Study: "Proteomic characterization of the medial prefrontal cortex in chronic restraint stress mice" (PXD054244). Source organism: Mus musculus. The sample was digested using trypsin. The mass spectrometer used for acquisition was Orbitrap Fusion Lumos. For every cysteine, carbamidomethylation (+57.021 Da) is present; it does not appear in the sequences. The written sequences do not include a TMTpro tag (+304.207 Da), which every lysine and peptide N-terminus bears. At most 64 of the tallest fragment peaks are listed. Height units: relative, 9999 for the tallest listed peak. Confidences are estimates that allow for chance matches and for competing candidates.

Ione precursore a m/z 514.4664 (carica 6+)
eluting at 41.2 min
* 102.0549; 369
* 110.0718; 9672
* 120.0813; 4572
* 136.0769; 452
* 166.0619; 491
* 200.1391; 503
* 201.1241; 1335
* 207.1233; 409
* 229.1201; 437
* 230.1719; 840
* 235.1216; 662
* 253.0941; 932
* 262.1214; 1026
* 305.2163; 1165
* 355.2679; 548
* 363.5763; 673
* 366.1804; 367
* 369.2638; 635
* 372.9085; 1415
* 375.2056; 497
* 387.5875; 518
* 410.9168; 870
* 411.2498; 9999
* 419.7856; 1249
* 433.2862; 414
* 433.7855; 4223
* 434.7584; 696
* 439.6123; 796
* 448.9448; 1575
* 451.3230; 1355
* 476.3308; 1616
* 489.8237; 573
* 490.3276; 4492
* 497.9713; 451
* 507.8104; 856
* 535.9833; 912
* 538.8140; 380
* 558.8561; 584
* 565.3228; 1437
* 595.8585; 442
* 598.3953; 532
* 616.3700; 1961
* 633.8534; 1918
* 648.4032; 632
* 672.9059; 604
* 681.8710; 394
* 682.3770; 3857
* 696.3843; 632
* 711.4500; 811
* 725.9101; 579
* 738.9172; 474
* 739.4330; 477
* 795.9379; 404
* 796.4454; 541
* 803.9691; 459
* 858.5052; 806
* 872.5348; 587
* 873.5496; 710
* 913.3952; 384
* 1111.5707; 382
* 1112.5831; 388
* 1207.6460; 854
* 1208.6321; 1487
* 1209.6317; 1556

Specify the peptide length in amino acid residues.
Length: 17 residues.

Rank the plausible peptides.
1. KELHDLFNLPHDRPYFK: 99%

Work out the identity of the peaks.
102.0549 (E immonium), 110.0718 (H immonium), 120.0813 (F immonium), 136.0769 (Y immonium), 201.1241 (internal DL-28), 207.1233 (internal PH-28), 229.1201 (internal DL), 235.1216 (internal PH), 253.0941 (internal HD), 262.1214 (internal FN), 305.2163 (cleaved tag), 366.1804 (internal LHD), 369.2638 (b1^2+), 372.9085 (b4^3+), 375.2056 (internal LFN), 411.2498 (b5^3+), 433.7855 (b2^2+), 448.9448 (b6^3+), 451.3230 (y1), 490.3276 (b3^2+), 497.9713 (b7^3+), 507.8104 (y5^2+), 535.9833 (b8^3+), 558.8561 (b4^2+), 565.3228 (y6^2+), 598.3953 (y2), 616.3700 (b5^2+), 633.8534 (y7^2+), 672.9059 (b6^2+), 682.3770 (y8^2+), 738.9172 (y9^2+), 795.9379 (y10^2+), 796.4454 (y10^2+ isotope), 858.5052 (y4)